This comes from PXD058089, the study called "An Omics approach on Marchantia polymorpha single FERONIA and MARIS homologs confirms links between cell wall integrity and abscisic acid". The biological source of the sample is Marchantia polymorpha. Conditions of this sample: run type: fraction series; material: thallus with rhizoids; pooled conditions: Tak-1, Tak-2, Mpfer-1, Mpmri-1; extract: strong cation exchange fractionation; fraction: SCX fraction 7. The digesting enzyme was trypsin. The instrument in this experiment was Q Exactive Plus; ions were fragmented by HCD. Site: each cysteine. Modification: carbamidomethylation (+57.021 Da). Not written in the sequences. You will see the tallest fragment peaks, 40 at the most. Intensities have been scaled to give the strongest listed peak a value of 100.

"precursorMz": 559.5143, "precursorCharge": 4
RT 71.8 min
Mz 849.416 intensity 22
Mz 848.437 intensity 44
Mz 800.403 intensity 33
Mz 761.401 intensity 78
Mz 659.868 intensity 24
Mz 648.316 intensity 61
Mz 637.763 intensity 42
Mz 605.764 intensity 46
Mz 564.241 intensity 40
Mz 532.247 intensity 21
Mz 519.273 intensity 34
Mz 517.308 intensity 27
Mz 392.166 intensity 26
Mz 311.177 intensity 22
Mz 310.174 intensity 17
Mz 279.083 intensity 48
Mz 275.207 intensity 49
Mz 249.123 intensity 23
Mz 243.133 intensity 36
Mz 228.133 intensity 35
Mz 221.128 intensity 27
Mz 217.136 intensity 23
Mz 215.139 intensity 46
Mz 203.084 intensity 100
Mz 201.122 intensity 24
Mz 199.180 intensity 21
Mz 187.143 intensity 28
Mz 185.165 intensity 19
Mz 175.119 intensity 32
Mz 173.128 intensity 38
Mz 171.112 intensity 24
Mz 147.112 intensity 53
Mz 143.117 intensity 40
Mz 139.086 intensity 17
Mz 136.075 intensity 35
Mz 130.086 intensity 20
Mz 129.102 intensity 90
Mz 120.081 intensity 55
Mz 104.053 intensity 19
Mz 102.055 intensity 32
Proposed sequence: M(ox)MLEDPSHLGM(ox)ISLEEDKK
Chance of being right: 0.65
Other candidates: MM(ox)LEDPSHLGM(ox)ISLEEDKK (0.30)
Annotation (first sequence):
Mz 849.416 intensity 22 ion none
Mz 848.437 intensity 44 ion y7
Mz 800.403 intensity 33 ion y14(2+)
Mz 761.401 intensity 78 ion y6
Mz 659.868 intensity 24 ion none
Mz 648.316 intensity 61 ion y5
Mz 637.763 intensity 42 ion b11(2+)
Mz 605.764 intensity 46 ion none
Mz 564.241 intensity 40 ion b10(2+)
Mz 532.247 intensity 21 ion none
Mz 519.273 intensity 34 ion y4
Mz 517.308 intensity 27 ion none
Mz 392.166 intensity 26 ion b3
Mz 311.177 intensity 22 ion none
Mz 310.174 intensity 17 ion none
Mz 279.083 intensity 48 ion b2
Mz 275.207 intensity 49 ion y2
Mz 249.123 intensity 23 ion none
Mz 243.133 intensity 36 ion none
Mz 228.133 intensity 35 ion none
Mz 221.128 intensity 27 ion none
Mz 217.136 intensity 23 ion none
Mz 215.139 intensity 46 ion none
Mz 203.084 intensity 100 ion none
Mz 201.122 intensity 24 ion none
Mz 199.180 intensity 21 ion none
Mz 187.143 intensity 28 ion none
Mz 185.165 intensity 19 ion none
Mz 175.119 intensity 32 ion none
Mz 173.128 intensity 38 ion none
Mz 171.112 intensity 24 ion none
Mz 147.112 intensity 53 ion y1
Mz 143.117 intensity 40 ion none
Mz 139.086 intensity 17 ion none
Mz 136.075 intensity 35 ion none
Mz 130.086 intensity 20 ion y1-NH3
Mz 129.102 intensity 90 ion y1-H2O
Mz 120.081 intensity 55 ion none
Mz 104.053 intensity 19 ion immonium M
Mz 102.055 intensity 32 ion immonium E